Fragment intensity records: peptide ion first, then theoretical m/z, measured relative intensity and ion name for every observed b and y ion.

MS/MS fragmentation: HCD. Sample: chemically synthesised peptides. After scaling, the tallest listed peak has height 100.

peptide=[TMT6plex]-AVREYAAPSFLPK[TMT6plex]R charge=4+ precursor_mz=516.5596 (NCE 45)
175.119 100 y1
248.176 17 y4^3
278.692 45 b3^2
301.207 62 b1
315.218 28 y3^2
343.213 28 b4^2
371.760 13 y4^2
400.276 53 b2
424.745 15 b5^2
445.295 11 y5^2
460.264 43 b6^2
488.811 34 y6^2
495.782 87 b7^2
537.337 70 y7^2
544.309 13 b8^2
572.856 21 y8^2
587.825 89 b9^2
608.374 26 y9^2
629.430 40 y3
661.359 21 b10^2
919.520 28 b6
990.557 28 b7
1073.667 11 y7

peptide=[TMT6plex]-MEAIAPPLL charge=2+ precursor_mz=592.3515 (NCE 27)
132.102 1 y1
245.186 2 y2
342.239 6 y3
439.292 67 y4
490.253 1 b2
510.329 4 y5
561.290 6 b3
674.374 18 b4
745.412 100 b5
842.464 2 b6
1052.601 2 b8

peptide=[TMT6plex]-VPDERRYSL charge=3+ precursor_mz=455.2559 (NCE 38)
132.102 9 y1
219.134 7 y2
329.239 57 b1
347.703 13 y5^2
412.225 100 y6^2
413.735 2 b5^2
426.291 2 b2
518.265 5 y8^2
538.298 3 y4
541.318 62 b3
670.361 1 b4

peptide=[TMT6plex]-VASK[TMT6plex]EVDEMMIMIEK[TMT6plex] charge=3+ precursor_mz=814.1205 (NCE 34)
329.239 14 b1
376.276 32 y1
400.276 6 b2
422.786 3 b4^2
487.308 22 b3
505.318 39 y2
536.842 16 b6^2
594.355 96 b7^2
618.402 36 y3
658.877 50 b8^2
724.397 68 b9^2
749.443 57 y4
789.917 100 b10^2
846.459 75 b11^2
862.527 22 y5
911.979 29 b12^2
968.522 6 b13^2
973.608 1 b5
977.527 2 y12^2
993.567 14 y6
1021.043 3 y13^2
1033.043 7 b14^2
1056.561 11 y14^2
1072.677 1 b6
1124.608 6 y7
1187.704 2 b7
1253.651 10 y8
1316.746 1 b8
1368.677 4 y9
1447.787 2 b9
1578.827 2 b10

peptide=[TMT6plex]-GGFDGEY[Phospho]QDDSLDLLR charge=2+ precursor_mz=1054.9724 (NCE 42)
175.119 88 y1
287.192 24 b1
288.203 15 y2
344.213 24 b2
401.287 100 y3
491.282 17 b3
516.314 10 y4
606.308 87 b4
629.398 8 y5
663.330 15 b5
716.430 52 y6
792.373 45 b6
831.457 24 y7
946.484 4 y8
1035.402 6 b7
1278.488 4 b9
1503.636 4 y12